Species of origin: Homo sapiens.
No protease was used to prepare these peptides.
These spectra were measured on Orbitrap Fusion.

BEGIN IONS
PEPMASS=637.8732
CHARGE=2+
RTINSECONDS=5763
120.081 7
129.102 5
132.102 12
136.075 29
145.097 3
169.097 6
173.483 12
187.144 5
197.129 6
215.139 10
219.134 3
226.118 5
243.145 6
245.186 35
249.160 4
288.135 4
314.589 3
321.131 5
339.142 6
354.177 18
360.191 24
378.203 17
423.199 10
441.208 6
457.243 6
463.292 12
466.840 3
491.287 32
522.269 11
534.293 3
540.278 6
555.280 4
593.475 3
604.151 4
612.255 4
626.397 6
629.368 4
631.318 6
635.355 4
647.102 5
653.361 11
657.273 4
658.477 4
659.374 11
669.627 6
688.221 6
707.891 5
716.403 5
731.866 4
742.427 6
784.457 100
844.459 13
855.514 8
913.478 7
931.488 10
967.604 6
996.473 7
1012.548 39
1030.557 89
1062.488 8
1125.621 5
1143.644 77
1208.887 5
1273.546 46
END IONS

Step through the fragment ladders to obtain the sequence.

With a charge of 2+, the precursor at m/z 637.8732 amounts to 1273.732 Da as a neutral molecule.

The y ions, taken from the C-terminus, build up from water plus a proton (19.018):
y1 132.102: +113.084 = L/I
y2 245.186: +113.084 = L/I
y? 784.457: +539.271 = a gap, not read here
From the final y ion to the whole peptide (MH+): 490.28 = a gap, not read here

From a start of one proton (1.007), the b ions read from the N-terminal end:
b2 215.139: +214.132 = tentatively L/I + T, order unknown
b3 378.203: +163.064 = Y
b4 491.287: +113.084 = L/I
b6 659.374: +168.087 = tentatively A + P, order unknown
b7 716.403: +57.029 = G
b8 844.459: +128.056 = Q
b9 931.488: +87.029 = S
b10 1030.557: +99.069 = V
b11 1143.644: +113.087 = L/I
From the final b ion to the whole peptide (MH+ minus water): 113.08 = L/I

That gives [214.132]YL[168.087]GQSVLL; these steps do not settle the rest. L is written for L/I.

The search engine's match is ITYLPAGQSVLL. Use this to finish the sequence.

214.132 = IT (calculated 214.132)
168.087 = PA (calculated 168.090)
The peptide's calculated mass is 1273.728 Da.

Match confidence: secure
Peaks accounted for: 132.102 is y1; 136.075 is immonium Y; 169.097 is PA internal; 187.144 is a2; 197.129 is b2-H2O; 215.139 is b2; 226.118 is PAG internal; 245.186 is y2; 354.177 is PAGQ internal; 360.191 is b3-H2O; 378.203 is b3; 441.208 is PAGQS internal; 463.292 is a4; 491.287 is b4; 540.278 is PAGQSV internal; 659.374 is b6; 716.403 is b7; 784.457 is y8; 844.459 is b8; 913.478 is b9-H2O; 931.488 is b9; 1012.548 is b10-H2O; 1030.557 is b10; 1125.621 is b11-H2O; 1143.644 is b11